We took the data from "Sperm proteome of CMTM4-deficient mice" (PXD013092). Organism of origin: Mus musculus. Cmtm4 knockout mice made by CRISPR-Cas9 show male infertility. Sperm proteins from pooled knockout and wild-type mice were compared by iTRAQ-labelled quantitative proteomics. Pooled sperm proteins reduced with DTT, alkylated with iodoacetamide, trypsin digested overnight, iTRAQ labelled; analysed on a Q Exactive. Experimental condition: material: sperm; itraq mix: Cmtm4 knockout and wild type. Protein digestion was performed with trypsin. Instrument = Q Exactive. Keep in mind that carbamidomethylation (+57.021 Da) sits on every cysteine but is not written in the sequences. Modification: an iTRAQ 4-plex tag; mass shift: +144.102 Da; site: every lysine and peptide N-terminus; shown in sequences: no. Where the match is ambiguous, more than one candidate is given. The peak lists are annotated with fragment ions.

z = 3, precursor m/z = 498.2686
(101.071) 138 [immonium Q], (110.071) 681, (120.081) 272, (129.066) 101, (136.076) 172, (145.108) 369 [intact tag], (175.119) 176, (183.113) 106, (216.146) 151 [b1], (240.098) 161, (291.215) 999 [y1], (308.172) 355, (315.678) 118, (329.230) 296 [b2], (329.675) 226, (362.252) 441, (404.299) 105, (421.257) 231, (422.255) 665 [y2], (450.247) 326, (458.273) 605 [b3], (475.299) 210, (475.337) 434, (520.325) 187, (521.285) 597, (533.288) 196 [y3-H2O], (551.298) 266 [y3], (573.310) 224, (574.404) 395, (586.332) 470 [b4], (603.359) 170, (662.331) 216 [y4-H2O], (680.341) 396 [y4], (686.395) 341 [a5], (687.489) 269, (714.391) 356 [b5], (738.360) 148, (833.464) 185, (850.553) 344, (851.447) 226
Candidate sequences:
1) ALEQQVEEMK: confident, 99%
Chemical formula: C58[13C]6H109N15[15N]2O21S | Theoretical neutral mass: 1491.7847 Da | Precursor error: -0.5 ppm | Matched intensity: 44% | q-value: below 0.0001 | Source protein: Myosin-9 (Myh9, Q8VDD5) | Taxon: Mus musculus | Observed mass: 1491.784 Da | Order taken from the database: none